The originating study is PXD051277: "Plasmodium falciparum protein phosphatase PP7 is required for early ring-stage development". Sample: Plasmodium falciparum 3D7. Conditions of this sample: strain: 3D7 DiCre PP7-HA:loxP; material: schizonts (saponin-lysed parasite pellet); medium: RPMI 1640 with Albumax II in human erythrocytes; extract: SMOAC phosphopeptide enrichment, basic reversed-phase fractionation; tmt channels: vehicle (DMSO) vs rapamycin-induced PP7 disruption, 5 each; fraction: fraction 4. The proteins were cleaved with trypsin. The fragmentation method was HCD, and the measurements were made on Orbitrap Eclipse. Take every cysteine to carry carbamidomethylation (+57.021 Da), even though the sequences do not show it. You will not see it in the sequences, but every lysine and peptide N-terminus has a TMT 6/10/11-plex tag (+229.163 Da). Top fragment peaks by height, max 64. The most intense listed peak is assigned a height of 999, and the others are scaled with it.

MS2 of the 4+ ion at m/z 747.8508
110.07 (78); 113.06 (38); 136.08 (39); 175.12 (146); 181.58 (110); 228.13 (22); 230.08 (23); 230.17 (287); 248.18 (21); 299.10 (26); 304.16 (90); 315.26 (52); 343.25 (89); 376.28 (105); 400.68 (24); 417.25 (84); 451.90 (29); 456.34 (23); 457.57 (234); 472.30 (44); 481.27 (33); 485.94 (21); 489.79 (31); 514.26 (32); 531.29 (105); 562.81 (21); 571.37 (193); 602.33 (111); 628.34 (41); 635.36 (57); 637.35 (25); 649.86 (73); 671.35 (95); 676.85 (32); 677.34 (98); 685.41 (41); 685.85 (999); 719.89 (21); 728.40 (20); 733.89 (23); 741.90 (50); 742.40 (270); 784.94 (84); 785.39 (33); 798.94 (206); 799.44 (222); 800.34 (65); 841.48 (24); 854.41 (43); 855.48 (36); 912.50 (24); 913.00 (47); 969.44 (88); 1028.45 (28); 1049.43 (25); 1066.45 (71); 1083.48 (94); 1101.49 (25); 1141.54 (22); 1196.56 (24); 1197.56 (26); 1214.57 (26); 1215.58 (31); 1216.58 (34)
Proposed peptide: IIDNHRYNDILLNDS[+79.9663]NS[+79.9663]ANLER
P(correct): 99%
Monoisotopic mass: 2987.3742 Da
Precursor error: -0.0 ppm
Cleavages seen: 16 of 21
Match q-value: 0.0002
Order not fixed by the main ion series: H5-R6, Y7-N8, D14-S17
What each peak is:
110.07 (78) <imm H>; 113.06 (38) <none>; 136.08 (39) <imm Y>; 175.12 (146) <y1>; 181.58 (110) <none>; 228.13 (22) <int LN>; 230.08 (23) <int DN>; 230.17 (287) <intact tag>; 248.18 (21) <none>; 299.10 (26) <none>; 304.16 (90) <y2>; 315.26 (52) <a1>; 343.25 (89) <b1>; 376.28 (105) <none>; 400.68 (24) <none>; 417.25 (84) <y3>; 451.90 (29) <none>; 456.34 (23) <b2>; 457.57 (234) <b9 3+>; 472.30 (44) <none>; 481.27 (33) <b6-NH3 2+>; 485.94 (21) <none>; 489.79 (31) <b6 2+>; 514.26 (32) <y4-NH3>; 531.29 (105) <y4>; 562.81 (21) <b7-NH3 2+>; 571.37 (193) <b3>; 602.33 (111) <y5>; 628.34 (41) <b8 2+>; 635.36 (57) <none>; 637.35 (25) <none>; 649.86 (73) <none>; 671.35 (95) <y6-H3PO4>; 676.85 (32) <b9-H2O 2+>; 677.34 (98) <b9-NH3 2+>; 685.41 (41) <b4>; 685.85 (999) <b9 2+>; 719.89 (21) <none>; 728.40 (20) <none>; 733.89 (23) <b10-NH3 2+>; 741.90 (50) <none>; 742.40 (270) <b10 2+>; 784.94 (84) <none>; 785.39 (33) <y7-H3PO4>; 798.94 (206) <b11 2+>; 799.44 (222) <b11 2+ 13C>; 800.34 (65) <none>; 841.48 (24) <none>; 854.41 (43) <none>; 855.48 (36) <b12 2+>; 912.50 (24) <b13 2+>; 913.00 (47) <b13 2+ 13C>; 969.44 (88) <none>; 1028.45 (28) <none>; 1049.43 (25) <none>; 1066.45 (71) <none>; 1083.48 (94) <none>; 1101.49 (25) <none>; 1141.54 (22) <none>; 1196.56 (24) <none>; 1197.56 (26) <none>; 1214.57 (26) <none>; 1215.58 (31) <none>; 1216.58 (34) <none>